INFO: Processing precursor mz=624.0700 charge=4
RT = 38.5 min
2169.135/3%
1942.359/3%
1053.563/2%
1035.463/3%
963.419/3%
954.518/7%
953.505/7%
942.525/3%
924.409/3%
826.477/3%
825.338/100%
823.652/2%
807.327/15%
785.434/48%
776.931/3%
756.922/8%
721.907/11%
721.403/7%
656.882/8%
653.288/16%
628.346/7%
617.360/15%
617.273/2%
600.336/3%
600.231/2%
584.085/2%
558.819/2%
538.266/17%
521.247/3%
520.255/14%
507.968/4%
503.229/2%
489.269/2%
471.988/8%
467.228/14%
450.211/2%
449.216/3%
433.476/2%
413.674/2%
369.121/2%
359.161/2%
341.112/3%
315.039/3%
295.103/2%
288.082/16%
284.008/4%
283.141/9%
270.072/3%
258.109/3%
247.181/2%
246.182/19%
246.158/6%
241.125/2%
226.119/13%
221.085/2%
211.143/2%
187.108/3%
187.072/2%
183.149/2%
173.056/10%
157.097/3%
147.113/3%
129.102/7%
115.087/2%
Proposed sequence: PQGPSADGDVGAELTRPLDKNEVK (0.99)
Chemical formula: C105H173N31O39
Theoretical neutral mass: 2492.2507 Da
Explained intensity: 78%
Protein: ATP-dependent RNA helicase SUPV3L1, mitochondrial (SUPV3L1, Q8IYB8)
Residues: 71-94
Protein's organism: Homo sapiens
Observed mass: 2492.251 Da
Stretches of unproven order: P1-Q2, P4-S5, G8-D9, T15-R16, P17-D19, N21-E22
Explained peaks:
y1-H2O	129.102
y1	147.113
int. VG	157.097
int. DG	173.056
int. PL-CO	183.149
int. AD	187.072
int. PL	211.143
b2	226.119
y2	246.182
int. GAE	258.109
b3	283.141
int. DGD	288.082
b5-H2O	449.216
b5	467.228
y4	489.269
b6-H2O	520.255
b6	538.266
y10++	600.336
y5	617.360
b7	653.288
y11++	656.882
y12++	721.403
y12++ isotope	721.907
y13++	756.922
y14++	785.434
b9-H2O	807.327
b9	825.338
b10	924.409
y8	942.525
b11-H2O	963.419

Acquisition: This one is from Homo sapiens. Digestion of the proteins employed trypsin. Fragmentation mode: HCD.